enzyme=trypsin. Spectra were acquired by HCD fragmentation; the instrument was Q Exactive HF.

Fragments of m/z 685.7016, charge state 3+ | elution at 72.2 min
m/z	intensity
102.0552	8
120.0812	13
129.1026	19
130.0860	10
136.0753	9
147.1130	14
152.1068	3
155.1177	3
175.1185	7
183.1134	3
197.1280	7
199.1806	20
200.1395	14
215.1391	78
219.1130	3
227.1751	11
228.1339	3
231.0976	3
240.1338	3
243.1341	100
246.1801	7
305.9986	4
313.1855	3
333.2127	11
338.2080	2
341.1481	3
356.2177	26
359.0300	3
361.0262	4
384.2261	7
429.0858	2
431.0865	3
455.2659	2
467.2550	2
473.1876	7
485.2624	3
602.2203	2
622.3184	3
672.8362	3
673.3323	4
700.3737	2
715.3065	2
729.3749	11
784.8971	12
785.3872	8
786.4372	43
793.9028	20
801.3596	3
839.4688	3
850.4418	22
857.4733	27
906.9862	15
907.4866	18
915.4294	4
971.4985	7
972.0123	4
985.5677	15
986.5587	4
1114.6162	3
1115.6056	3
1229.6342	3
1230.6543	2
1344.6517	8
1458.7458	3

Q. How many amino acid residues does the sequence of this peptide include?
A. Residues: 18.

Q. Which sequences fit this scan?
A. LEIIELDDEKAPENLSVK 99%

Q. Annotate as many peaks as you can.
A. [(147.1130, "y1 +K"), (246.1801, "y2 +V"), (333.2127, "y3 +S"), (786.4372, "y7"), (857.4733, "y8 +A"), (985.5677, "y9 +K"), (1114.6162, "y10 +E"), (1229.6342, "y11 +D"), (1344.6517, "y12 +D"), (672.8362, "y12++"), (729.3749, "y13++ +L"), (793.9028, "y14++ +E"), (850.4418, "y15++ +I"), (906.9862, "y16++ +I"), (971.4985, "y17++ +E"), (243.1341, "b2 +LE"), (356.2177, "b3 +I"), (129.1026, "y1-H2O"), (130.0860, "y1-NH3"), (839.4688, "y8-H2O"), (784.8971, "y14-H2O++"), (785.3872, "y14-NH3++"), (338.2080, "b3-H2O"), (215.1391, "a2"), (199.1806, "int. II-CO"), (200.1395, "int. KA"), (227.1751, "int. II"), (228.1339, "int. NL"), (341.1481, "int. PEN"), (473.1876, "int. ELDD"), (485.2624, "int. EIIE"), (102.0552, "immonium E"), (673.3323, "y12++ M+1"), (907.4866, "y16++ M+1")]

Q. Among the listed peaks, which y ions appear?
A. y1, y2, y3, y7, y8, y9, y10, y11, y12, y13, y14, y15, y16 and y17.

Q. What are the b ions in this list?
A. b2 and b3.

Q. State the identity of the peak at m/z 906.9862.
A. m/z 906.9862 is assigned as y16++, that is, the last 16 residues (IIELDDEKAPENLSVK), charge 2+.